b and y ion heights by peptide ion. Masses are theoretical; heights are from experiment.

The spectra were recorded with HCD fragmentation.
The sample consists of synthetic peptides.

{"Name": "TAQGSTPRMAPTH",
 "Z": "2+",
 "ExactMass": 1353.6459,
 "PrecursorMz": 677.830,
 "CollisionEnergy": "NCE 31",
 "ions": [[156.077,100,"y1"],[173.092,28,"b2"],[257.124,4,"y2"],[301.151,11,"b3"],[354.177,40,"y3"],[358.172,7,"b4"],[527.759,6,"y10 2+"],[591.788,83,"y11 2+"],[627.306,27,"y12 2+"],[809.409,42,"y7"],[910.456,23,"y8"],[997.488,22,"y9"],[1001.483,50,"b10"],[1054.510,75,"y10"],[1182.568,24,"y11"],[1199.584,55,"b12"]]}

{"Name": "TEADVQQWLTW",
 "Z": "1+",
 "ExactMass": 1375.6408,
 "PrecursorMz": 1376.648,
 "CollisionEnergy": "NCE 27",
 "ions": [[231.098,7,"b2"],[302.135,9,"b3"],[306.145,14,"y2"],[417.162,28,"b4"],[516.230,34,"b5"],[605.308,7,"y4"],[644.289,27,"b6"],[733.367,14,"y5"],[772.347,79,"b7"],[861.425,9,"y6"],[958.427,100,"b8"],[1071.510,72,"b9"],[1172.558,30,"b10"]]}

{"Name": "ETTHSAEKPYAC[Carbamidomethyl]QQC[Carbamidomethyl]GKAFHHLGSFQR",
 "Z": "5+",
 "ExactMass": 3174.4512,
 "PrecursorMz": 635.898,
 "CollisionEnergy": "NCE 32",
 "ions": [[175.119,20,"y1"],[231.098,3,"b2"],[235.106,5,"b4 2+"],[303.178,5,"y2"],[422.725,45,"y7 2+"],[469.204,6,"b4"],[491.235,12,"b9 2+"],[537.278,9,"y4"],[556.236,7,"b5"],[564.789,5,"y9 2+"],[572.767,10,"b10 2+"],[594.299,100,"y5"],[600.307,15,"y10 2+"],[600.962,5,"y15 3+"],[608.286,17,"b11 2+"],[627.273,37,"b6"],[654.305,11,"y16 3+"],[664.355,5,"y11 2+"],[688.301,11,"b12 2+"],[692.865,26,"y12 2+"],[707.383,57,"y6"],[732.326,20,"b19 3+"],[732.339,20,"y18 3+"],[752.330,8,"b13 2+"],[756.316,56,"b7"],[764.690,80,"y19 3+"],[772.881,24,"y13 2+"],[778.013,39,"b20 3+"],[807.388,7,"y20 3+"],[836.910,13,"y14 2+"],[844.442,21,"y7"],[884.411,12,"b8"],[980.955,11,"y16 2+"],[981.464,10,"b9"],[1098.005,7,"y18 2+"],[1146.531,5,"y19 2+"]]}

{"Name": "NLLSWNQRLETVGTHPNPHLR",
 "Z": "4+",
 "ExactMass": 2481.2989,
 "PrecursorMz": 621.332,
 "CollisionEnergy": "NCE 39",
 "ions": [[175.119,34,"y1"],[228.134,22,"b2"],[261.661,3,"y4 2+"],[288.203,5,"y2"],[341.218,10,"b3"],[367.209,7,"y6 2+"],[522.315,29,"y4"],[563.312,3,"b9 2+"],[636.358,10,"y5"],[714.703,5,"y18 3+"],[733.410,100,"y6"],[752.398,5,"y19 3+"],[870.469,7,"y7"],[875.455,4,"b15 2+"],[971.517,6,"y8"],[1028.538,8,"y9"],[1029.529,6,"b18 2+"],[1071.551,3,"y18 2+"],[1127.607,4,"y10"],[1357.697,4,"y12"]]}

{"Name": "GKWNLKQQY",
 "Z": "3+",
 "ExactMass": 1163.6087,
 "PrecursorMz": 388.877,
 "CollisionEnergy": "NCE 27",
 "ions": [[182.081,100,"y1"],[186.124,64,"b2"],[243.627,6,"b4 2+"],[300.169,11,"b5 2+"],[364.216,5,"b6 2+"],[372.203,16,"b3"],[397.214,7,"y6 2+"],[428.245,33,"b7 2+"],[486.246,52,"b4"],[566.293,15,"y4"],[599.330,42,"b5"],[727.425,21,"b6"],[855.484,5,"b7"]]}

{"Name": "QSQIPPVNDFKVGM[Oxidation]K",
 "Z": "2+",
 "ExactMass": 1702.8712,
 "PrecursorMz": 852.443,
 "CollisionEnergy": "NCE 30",
 "ions": [[147.113,4,"y1"],[216.098,12,"b2"],[344.156,63,"b3"],[351.170,3,"y3"],[450.238,2,"y4"],[457.241,21,"b4"],[624.326,61,"y11 2+"],[725.401,4,"y6"],[954.471,7,"y8"],[1150.593,7,"y10"],[1247.645,100,"y11"]]}

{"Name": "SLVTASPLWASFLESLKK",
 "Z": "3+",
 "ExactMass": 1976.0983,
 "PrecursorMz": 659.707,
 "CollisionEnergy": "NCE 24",
 "ions": [[147.113,2,"y1"],[201.123,60,"b2"],[275.208,1,"y2"],[300.192,13,"b3"],[359.229,1,"y6 2+"],[388.292,1,"y3"],[401.239,5,"b4"],[472.277,1,"b5"],[475.324,2,"y4"],[476.279,1,"y8 2+"],[511.798,1,"y9 2+"],[559.309,1,"b6"],[604.366,2,"y5"],[604.837,1,"y10 2+"],[661.379,1,"y11 2+"],[709.906,26,"y12 2+"],[717.451,1,"y6"],[753.422,26,"y13 2+"],[788.940,38,"y14 2+"],[839.464,100,"y15 2+"],[864.519,1,"y7"],[888.998,81,"y16 2+"],[951.551,5,"y8"],[1022.588,8,"y9"],[1208.667,4,"y10"],[1321.751,1,"y11"],[1418.804,4,"y12"],[1505.836,1,"y13"],[1576.873,1,"y14"]]}